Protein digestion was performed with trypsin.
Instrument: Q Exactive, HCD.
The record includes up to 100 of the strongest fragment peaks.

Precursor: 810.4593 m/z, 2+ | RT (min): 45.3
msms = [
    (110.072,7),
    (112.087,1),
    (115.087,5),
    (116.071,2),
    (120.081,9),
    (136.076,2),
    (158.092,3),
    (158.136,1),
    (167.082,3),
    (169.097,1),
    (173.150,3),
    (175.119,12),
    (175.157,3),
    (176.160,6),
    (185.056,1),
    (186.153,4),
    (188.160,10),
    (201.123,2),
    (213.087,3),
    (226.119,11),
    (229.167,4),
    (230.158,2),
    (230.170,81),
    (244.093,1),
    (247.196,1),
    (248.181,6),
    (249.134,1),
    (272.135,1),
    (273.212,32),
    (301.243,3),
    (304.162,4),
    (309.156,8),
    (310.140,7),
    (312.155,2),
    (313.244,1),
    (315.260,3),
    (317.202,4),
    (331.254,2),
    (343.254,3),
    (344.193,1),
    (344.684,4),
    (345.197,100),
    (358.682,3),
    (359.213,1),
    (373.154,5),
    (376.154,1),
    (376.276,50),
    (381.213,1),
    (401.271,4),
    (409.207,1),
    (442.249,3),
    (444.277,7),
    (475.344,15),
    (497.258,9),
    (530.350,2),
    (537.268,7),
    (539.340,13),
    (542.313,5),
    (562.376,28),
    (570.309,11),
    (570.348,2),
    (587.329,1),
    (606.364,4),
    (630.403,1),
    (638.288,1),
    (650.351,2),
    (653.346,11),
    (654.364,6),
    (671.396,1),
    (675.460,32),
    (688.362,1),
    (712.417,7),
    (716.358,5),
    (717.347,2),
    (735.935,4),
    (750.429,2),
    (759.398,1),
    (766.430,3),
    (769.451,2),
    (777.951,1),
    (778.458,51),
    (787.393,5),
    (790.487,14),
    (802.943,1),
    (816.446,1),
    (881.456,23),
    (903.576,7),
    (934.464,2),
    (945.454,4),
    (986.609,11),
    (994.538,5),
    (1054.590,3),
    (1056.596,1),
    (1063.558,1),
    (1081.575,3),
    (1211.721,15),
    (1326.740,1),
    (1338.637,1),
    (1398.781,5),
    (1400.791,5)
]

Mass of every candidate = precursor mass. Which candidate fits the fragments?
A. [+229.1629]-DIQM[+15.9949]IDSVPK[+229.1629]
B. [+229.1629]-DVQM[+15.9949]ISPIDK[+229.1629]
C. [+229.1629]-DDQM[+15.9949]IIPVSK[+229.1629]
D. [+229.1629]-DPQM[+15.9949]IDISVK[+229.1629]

D: [+229.1629]-DPQM[+15.9949]IDISVK[+229.1629].

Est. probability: 99%
Fragment annotation: 230.17 = cleaved tag, 317.20 = a(1), 345.20 = b(1), 373.15 = int(PQM[+15.9949]), 376.15 = int(M[+15.9949]ID), 376.28 = y(1), 442.25 = b(2), 475.34 = y(2), 542.31 = a(3), 562.38 = y(3), 570.31 = b(3), 653.35 = b(4)-CH4SO, 675.46 = y(4), 717.35 = b(4), 766.43 = b(5)-CH4SO, 778.46 = precursor-CH4SO(2+), 790.49 = y(5), 881.46 = b(6)-CH4SO, 903.58 = y(6), 945.45 = b(6), 986.61 = y(7)-CH4SO, 994.54 = b(7)-CH4SO, 1081.58 = b(8)-CH4SO, 1211.72 = y(9)-CH4SO